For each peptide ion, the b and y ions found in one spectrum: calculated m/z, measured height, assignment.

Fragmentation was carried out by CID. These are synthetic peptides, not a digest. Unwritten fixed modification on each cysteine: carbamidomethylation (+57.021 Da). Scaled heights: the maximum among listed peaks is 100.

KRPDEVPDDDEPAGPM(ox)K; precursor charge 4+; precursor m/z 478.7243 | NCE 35
#1 m/z 143.105, abundance 1, label b2^2
#2 m/z 147.113, abundance 1, label y1
#3 m/z 147.578, abundance 1, label y2^2
#4 m/z 166.433, abundance 1, label b4^3
#5 m/z 196.104, abundance 1, label y3^2
#6 m/z 209.447, abundance 1, label b5^3
#7 m/z 224.615, abundance 1, label y4^2
#8 m/z 242.470, abundance 1, label b6^3
#9 m/z 249.145, abundance 1, label b4^2
#10 m/z 260.133, abundance 1, label y5^2
#11 m/z 274.820, abundance 1, label b7^3
#12 m/z 285.203, abundance 1, label b2
#13 m/z 294.148, abundance 1, label y2
#14 m/z 308.660, abundance 73, label y6^2
#15 m/z 313.666, abundance 1, label b5^2
#16 m/z 351.505, abundance 1, label b9^3
#17 m/z 363.201, abundance 8, label b6^2
#18 m/z 373.181, abundance 2, label y7^2
#19 m/z 382.256, abundance 1, label b3
#20 m/z 389.847, abundance 5, label b10^3
#21 m/z 391.201, abundance 4, label y3
#22 m/z 411.727, abundance 1, label b7^2
#23 m/z 430.695, abundance 1, label y8^2
#24 m/z 448.222, abundance 12, label y4
#25 m/z 469.241, abundance 2, label b8^2
#26 m/z 488.208, abundance 1, label y9^2
#27 m/z 488.892, abundance 3, label b13^3
#28 m/z 497.283, abundance 1, label b4
#29 m/z 507.899, abundance 3, label b14^3
#30 m/z 519.260, abundance 8, label y5
#31 m/z 526.754, abundance 14, label b9^2
#32 m/z 540.250, abundance 1, label b15^3
#33 m/z 584.267, abundance 37, label b10^2
#34 m/z 589.261, abundance 4, label b16^3
#35 m/z 594.248, abundance 1, label y11^2
#36 m/z 595.265, abundance 1, label y16^3
#37 m/z 616.312, abundance 32, label y6
#38 m/z 626.326, abundance 1, label b5
#39 m/z 643.782, abundance 1, label y12^2
#40 m/z 648.789, abundance 100, label b11^2
#41 m/z 697.315, abundance 1, label b12^2
#42 m/z 708.303, abundance 1, label y13^2
#43 m/z 725.394, abundance 1, label b6
#44 m/z 732.834, abundance 2, label b13^2
#45 m/z 745.355, abundance 1, label y7
#46 m/z 761.344, abundance 1, label b14^2
#47 m/z 822.447, abundance 1, label b7
#48 m/z 860.382, abundance 1, label y8
#49 m/z 883.388, abundance 1, label b16^2
#50 m/z 937.474, abundance 1, label b8
#51 m/z 975.409, abundance 1, label y9

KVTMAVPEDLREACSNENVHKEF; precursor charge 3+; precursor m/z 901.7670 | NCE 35
#1 m/z 266.152, abundance 1, label b5^2
#2 m/z 295.129, abundance 1, label y2
#3 m/z 329.218, abundance 2, label b3
#4 m/z 364.212, abundance 4, label b7^2
#5 m/z 387.201, abundance 1, label y6^2
#6 m/z 423.224, abundance 5, label y3
#7 m/z 460.259, abundance 2, label b4
#8 m/z 486.247, abundance 1, label b9^2
#9 m/z 531.296, abundance 6, label b5
#10 m/z 552.259, abundance 1, label y9^2
#11 m/z 560.283, abundance 14, label y4
#12 m/z 630.364, abundance 24, label b6
#13 m/z 632.275, abundance 4, label y10^2
#14 m/z 659.351, abundance 7, label y5
#15 m/z 685.361, abundance 1, label b12^2
#16 m/z 727.417, abundance 9, label b7
#17 m/z 732.315, abundance 8, label y12^2
#18 m/z 773.394, abundance 12, label y6
#19 m/z 800.895, abundance 17, label b14^2
#20 m/z 810.365, abundance 25, label y13^2
#21 m/z 844.411, abundance 16, label b15^2
#22 m/z 856.460, abundance 20, label b8
#23 m/z 866.907, abundance 71, label y14^2
#24 m/z 924.421, abundance 11, label y15^2
#25 m/z 965.953, abundance 3, label b17^2
#26 m/z 971.487, abundance 35, label b9
#27 m/z 1016.480, abundance 1, label y8
#28 m/z 1022.975, abundance 4, label b18^2
#29 m/z 1037.468, abundance 59, label y17^2
#30 m/z 1072.509, abundance 14, label b19^2
#31 m/z 1084.571, abundance 3, label b10
#32 m/z 1087.003, abundance 31, label y18^2
#33 m/z 1103.512, abundance 3, label y9
#34 m/z 1122.521, abundance 22, label y19^2
#35 m/z 1141.039, abundance 31, label b20^2
#36 m/z 1188.041, abundance 16, label y20^2
#37 m/z 1205.086, abundance 8, label b21^2
#38 m/z 1238.565, abundance 100, label y21^2
#39 m/z 1240.672, abundance 3, label b11
#40 m/z 1263.542, abundance 3, label y10
#41 m/z 1269.607, abundance 5, label b22^2
#42 m/z 1334.579, abundance 2, label y11
#43 m/z 1369.714, abundance 4, label b12
#44 m/z 1440.752, abundance 1, label b13
#45 m/z 1463.622, abundance 1, label y12
#46 m/z 1732.807, abundance 1, label y14

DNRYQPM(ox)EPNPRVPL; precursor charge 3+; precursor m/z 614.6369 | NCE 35
#1 m/z 229.155, abundance 11, label y2
#2 m/z 230.077, abundance 1, label b2
#3 m/z 275.124, abundance 1, label b4^2
#4 m/z 291.192, abundance 1, label y5^2
#5 m/z 328.223, abundance 2, label y3
#6 m/z 339.154, abundance 1, label b5^2
#7 m/z 348.214, abundance 1, label y6^2
#8 m/z 386.178, abundance 1, label b3
#9 m/z 387.680, abundance 9, label b6^2
#10 m/z 396.740, abundance 30, label y7^2
#11 m/z 461.198, abundance 14, label b7^2
#12 m/z 461.261, abundance 14, label y8^2
#13 m/z 484.324, abundance 2, label y4
#14 m/z 525.719, abundance 30, label b8^2
#15 m/z 534.779, abundance 1, label y9^2
#16 m/z 549.242, abundance 5, label b4
#17 m/z 574.245, abundance 11, label b9^2
#18 m/z 581.377, abundance 15, label y5
#19 m/z 583.305, abundance 60, label y10^2
#20 m/z 631.267, abundance 7, label b10^2
#21 m/z 647.335, abundance 2, label y11^2
#22 m/z 677.300, abundance 55, label b5
#23 m/z 695.420, abundance 3, label y6
#24 m/z 728.866, abundance 2, label y12^2
#25 m/z 757.844, abundance 11, label b12^2
#26 m/z 774.353, abundance 1, label b6
#27 m/z 792.473, abundance 31, label y7
#28 m/z 806.917, abundance 1, label y13^2
#29 m/z 807.378, abundance 100, label b13^2
#30 m/z 855.904, abundance 2, label b14^2
#31 m/z 863.938, abundance 4, label y14^2
#32 m/z 921.388, abundance 8, label b7
#33 m/z 921.515, abundance 8, label y8
#34 m/z 1050.431, abundance 12, label b8
#35 m/z 1068.551, abundance 3, label y9
#36 m/z 1147.484, abundance 1, label b9
#37 m/z 1165.603, abundance 1, label y10
#38 m/z 1261.527, abundance 1, label b10

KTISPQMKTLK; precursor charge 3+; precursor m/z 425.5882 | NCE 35
#1 m/z 147.113, abundance 5, label y1
#2 m/z 172.121, abundance 1, label b3^2
#3 m/z 181.126, abundance 1, label y3^2
#4 m/z 230.150, abundance 1, label b2
#5 m/z 245.173, abundance 1, label y4^2
#6 m/z 260.197, abundance 1, label y2
#7 m/z 264.163, abundance 2, label b5^2
#8 m/z 310.694, abundance 3, label y5^2
#9 m/z 328.192, abundance 2, label b6^2
#10 m/z 343.234, abundance 4, label b3
#11 m/z 361.245, abundance 4, label y3
#12 m/z 374.723, abundance 1, label y6^2
#13 m/z 393.713, abundance 1, label b7^2
#14 m/z 423.249, abundance 1, label y7^2
#15 m/z 430.266, abundance 2, label b4
#16 m/z 457.760, abundance 3, label b8^2
#17 m/z 466.765, abundance 30, label y8^2
#18 m/z 489.340, abundance 5, label y4
#19 m/z 508.284, abundance 3, label b9^2
#20 m/z 523.307, abundance 30, label y9^2
#21 m/z 527.319, abundance 4, label b5
#22 m/z 564.826, abundance 38, label b10^2
#23 m/z 573.831, abundance 100, label y10^2
#24 m/z 620.380, abundance 13, label y5
#25 m/z 655.377, abundance 3, label b6
#26 m/z 748.439, abundance 1, label y6
#27 m/z 786.418, abundance 3, label b7
#28 m/z 845.491, abundance 7, label y7
#29 m/z 914.513, abundance 1, label b8
#30 m/z 932.523, abundance 7, label y8
#31 m/z 1045.607, abundance 1, label y9

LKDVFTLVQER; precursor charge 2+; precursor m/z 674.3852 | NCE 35
#1 m/z 242.186, abundance 15, label b2
#2 m/z 302.179, abundance 1, label b5^2
#3 m/z 304.162, abundance 5, label y2
#4 m/z 322.690, abundance 1, label y5^2
#5 m/z 357.213, abundance 11, label b3
#6 m/z 373.214, abundance 1, label y6^2
#7 m/z 409.245, abundance 1, label b7^2
#8 m/z 432.220, abundance 22, label y3
#9 m/z 456.282, abundance 21, label b4
#10 m/z 496.282, abundance 1, label y8^2
#11 m/z 531.289, abundance 39, label y4
#12 m/z 587.329, abundance 2, label b10^2
#13 m/z 603.350, abundance 22, label b5
#14 m/z 617.843, abundance 34, label y10^2
#15 m/z 644.373, abundance 28, label y5
#16 m/z 704.398, abundance 9, label b6
#17 m/z 745.420, abundance 60, label y6
#18 m/z 817.482, abundance 26, label b7
#19 m/z 892.489, abundance 100, label y7
#20 m/z 916.550, abundance 18, label b8
#21 m/z 991.557, abundance 32, label y8
#22 m/z 1044.609, abundance 6, label b9
#23 m/z 1106.584, abundance 99, label y9
#24 m/z 1173.651, abundance 6, label b10

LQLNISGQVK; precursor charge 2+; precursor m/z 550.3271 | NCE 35
#1 m/z 242.150, abundance 35, label b2
#2 m/z 246.181, abundance 3, label y2
#3 m/z 316.192, abundance 1, label y6^2
#4 m/z 355.234, abundance 12, label b3
#5 m/z 373.214, abundance 1, label y7^2
#6 m/z 374.240, abundance 1, label y3
#7 m/z 429.756, abundance 1, label y8^2
#8 m/z 431.261, abundance 11, label y4
#9 m/z 469.277, abundance 16, label b4
#10 m/z 493.785, abundance 10, label y9^2
#11 m/z 518.293, abundance 42, label y5
#12 m/z 582.361, abundance 15, label b5
#13 m/z 631.377, abundance 14, label y6
#14 m/z 669.393, abundance 4, label b6
#15 m/z 726.414, abundance 1, label b7
#16 m/z 745.420, abundance 32, label y7
#17 m/z 854.473, abundance 2, label b8
#18 m/z 858.504, abundance 100, label y8
#19 m/z 953.541, abundance 8, label b9
#20 m/z 986.563, abundance 1, label y9

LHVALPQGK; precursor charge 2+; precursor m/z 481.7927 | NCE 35
#1 m/z 147.113, abundance 1, label y1
#2 m/z 204.134, abundance 1, label y2
#3 m/z 211.132, abundance 1, label b4^2
#4 m/z 215.126, abundance 1, label y4^2
#5 m/z 251.150, abundance 63, label b2
#6 m/z 316.200, abundance 1, label b6^2
#7 m/z 332.193, abundance 2, label y3
#8 m/z 350.219, abundance 40, label b3
#9 m/z 356.721, abundance 1, label y7^2
#10 m/z 380.229, abundance 1, label b7^2
#11 m/z 408.740, abundance 1, label b8^2
#12 m/z 421.256, abundance 6, label b4
#13 m/z 425.251, abundance 32, label y8^2
#14 m/z 429.246, abundance 18, label y4
#15 m/z 534.340, abundance 13, label b5
#16 m/z 542.330, abundance 8, label y5
#17 m/z 613.367, abundance 50, label y6
#18 m/z 631.393, abundance 1, label b6
#19 m/z 712.435, abundance 100, label y7
#20 m/z 759.451, abundance 3, label b7
#21 m/z 816.473, abundance 1, label b8
#22 m/z 849.494, abundance 1, label y8

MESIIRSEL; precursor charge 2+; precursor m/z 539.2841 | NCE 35
#1 m/z 261.090, abundance 48, label b2
#2 m/z 261.145, abundance 48, label y2
#3 m/z 309.184, abundance 1, label y5^2
#4 m/z 348.122, abundance 15, label b3
#5 m/z 348.177, abundance 15, label y3
#6 m/z 365.699, abundance 1, label b6^2
#7 m/z 365.727, abundance 1, label y6^2
#8 m/z 409.215, abundance 2, label b7^2
#9 m/z 409.243, abundance 2, label y7^2
#10 m/z 461.206, abundance 8, label b4
#11 m/z 473.737, abundance 63, label b8^2
#12 m/z 473.764, abundance 63, label y8^2
#13 m/z 504.278, abundance 27, label y4
#14 m/z 574.291, abundance 5, label b5
#15 m/z 617.362, abundance 52, label y5
#16 m/z 730.392, abundance 27, label b6
#17 m/z 730.446, abundance 27, label y6
#18 m/z 817.424, abundance 100, label b7
#19 m/z 817.478, abundance 100, label y7
#20 m/z 946.466, abundance 21, label b8
#21 m/z 946.520, abundance 21, label y8